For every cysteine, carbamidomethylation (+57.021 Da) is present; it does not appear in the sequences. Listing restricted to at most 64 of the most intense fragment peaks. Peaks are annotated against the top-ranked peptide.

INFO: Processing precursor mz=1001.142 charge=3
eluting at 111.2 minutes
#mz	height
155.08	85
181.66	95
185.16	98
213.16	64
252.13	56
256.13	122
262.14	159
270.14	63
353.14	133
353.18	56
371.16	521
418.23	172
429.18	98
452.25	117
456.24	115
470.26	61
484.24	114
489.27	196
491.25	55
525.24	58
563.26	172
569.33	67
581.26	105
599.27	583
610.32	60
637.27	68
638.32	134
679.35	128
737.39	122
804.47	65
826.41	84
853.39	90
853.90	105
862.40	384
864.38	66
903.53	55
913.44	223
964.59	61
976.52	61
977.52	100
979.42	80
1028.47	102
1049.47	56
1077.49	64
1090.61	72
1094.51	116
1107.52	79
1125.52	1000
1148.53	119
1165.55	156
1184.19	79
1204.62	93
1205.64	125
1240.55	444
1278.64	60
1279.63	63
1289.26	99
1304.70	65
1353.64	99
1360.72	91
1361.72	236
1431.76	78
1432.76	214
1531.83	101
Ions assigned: 262.14 (y2+ +DK); 418.23 (y4+ +GV); 489.27 (y5+ +A); 826.41 (y7+ +FW[+3.9949]); 913.44 (y8+ +S); 1028.47 (y9+ +D); 1125.52 (y10+ +P); 563.26 (y10++); 1240.55 (y11+ +D); 1353.64 (y12+ +I); 862.40 (y16++); 213.16 (b2+ +VL); 491.25 (b4+ +YD); 638.32 (b5+ +F); 737.39 (b6+ +V); 1094.51 (b9+ +NNE); 1165.55 (b10+ +A); 1278.64 (b11+ +L); 1107.52 (y10-H2O+); 853.39 (y16-H2O++); 1077.49 (b9-NH3+); 1148.53 (b10-NH3+); 185.16 (a2+); 155.08 (internal PG); 256.13 (internal PGT); 371.16 (internal PGTD); 429.18 (internal NNEA); 484.24 (internal PGTDI); 525.24 (internal YDFV); 599.27 (internal PGTDID); 637.27 (internal PDSFW[+3.9949]); 853.90 (y16-H2O++ isotope); 1279.63 (b11+ isotope)
Leading candidate: VLYDFVNNEALPGTDIDPDSFW[+3.9949]AGVDK
Probability: 90%
Elemental formula: C136H197N31O46; Theoretical neutral mass: 3000.4029 Da; Explained intensity: 68%; Source protein: Malate synthase G (glcB, P9WK17); Location: 15-41; Order not fixed by the main ion series: V1-L2, Y3-D4, N7-E9, P12-D15, F21-W22, G24-V25, D26-K27

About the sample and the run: Species of origin: Mycobacterium tuberculosis H37Rv. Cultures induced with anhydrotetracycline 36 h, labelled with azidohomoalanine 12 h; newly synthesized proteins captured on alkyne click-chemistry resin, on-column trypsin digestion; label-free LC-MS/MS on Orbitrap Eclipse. Digest: trypsin. Tandem mass spectra were obtained on Orbitrap Eclipse.